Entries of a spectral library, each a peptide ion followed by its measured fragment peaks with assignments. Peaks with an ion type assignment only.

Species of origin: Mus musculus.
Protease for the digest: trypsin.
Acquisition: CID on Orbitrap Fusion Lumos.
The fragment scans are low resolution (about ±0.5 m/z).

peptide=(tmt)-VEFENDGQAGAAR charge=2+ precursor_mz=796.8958
859.4	999 [y9]
963.5	697 [b6]
630.3	673 [y7]
734.3	267 [b4]
1264.5	259 [y12]
421.2	247 [y9-H2O²⁺]
788.1	224 [prec-H2O²⁺]
1135.5	182 [y11]
458.2	160 [b2]
988.5	127 [y10]
860.4	122 [y9 13C]
605.3	116 [b3]
964.4	109 [b6 13C]
1418.6	84 [b12]
631.2	82 [y7 13C]
1148.5	80 [b8]
610.3	79 [b9²⁺]
Conf.: 99%